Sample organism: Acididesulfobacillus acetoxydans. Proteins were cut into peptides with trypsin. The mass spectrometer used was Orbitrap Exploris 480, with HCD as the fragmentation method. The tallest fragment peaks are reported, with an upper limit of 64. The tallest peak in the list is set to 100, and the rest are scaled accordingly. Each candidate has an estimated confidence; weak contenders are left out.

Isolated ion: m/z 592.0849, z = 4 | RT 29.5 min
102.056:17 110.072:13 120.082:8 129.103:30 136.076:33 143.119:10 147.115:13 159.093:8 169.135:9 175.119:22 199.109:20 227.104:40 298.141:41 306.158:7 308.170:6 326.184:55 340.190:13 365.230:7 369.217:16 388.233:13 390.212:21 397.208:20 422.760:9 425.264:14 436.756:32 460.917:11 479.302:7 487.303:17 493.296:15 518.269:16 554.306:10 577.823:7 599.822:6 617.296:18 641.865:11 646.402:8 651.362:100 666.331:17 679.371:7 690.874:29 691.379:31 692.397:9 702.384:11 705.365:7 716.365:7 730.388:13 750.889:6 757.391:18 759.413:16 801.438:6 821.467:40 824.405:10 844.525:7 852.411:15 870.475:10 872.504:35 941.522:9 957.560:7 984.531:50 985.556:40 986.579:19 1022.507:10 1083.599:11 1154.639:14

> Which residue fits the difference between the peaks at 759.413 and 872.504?
Between the peaks lies a gap of 113.091, matching leucine or isoleucine (L/I), for which the residue mass is 113.084.

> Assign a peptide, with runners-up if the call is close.
VKHPAPELLPEAVYGLPELHR
Posterior probability: 99%
Not ruled out: none

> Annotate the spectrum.
y(1) at 175.119, y(3) at 425.264, y(4) at 554.306, y(5) at 651.362, y(5)^2+ at 326.184, y(7) at 821.467, y(8) at 984.531, y(9) at 1083.599, y(10) at 1154.639, y(10)^2+ at 577.823, y(12)^2+ at 690.874, y(12)^3+ at 460.917, b(3) at 365.230, b(7) at 759.413, b(8) at 872.504, b(8)^2+ at 436.756, b(9)^2+ at 493.296, b(12)^2+ at 641.865, b(15)^2+ at 801.438, internal PE-CO at 199.109, internal PE at 227.104, internal APE at 298.141, internal HPA at 306.158, internal PEL at 340.190, internal PEAV at 397.208, internal PEAVYG at 617.296, internal PELLPE at 679.371, imm E at 102.056, imm H at 110.072, imm Y at 136.076, y(12)^2+ isotope at 691.379

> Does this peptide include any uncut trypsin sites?
1 altogether: after K2.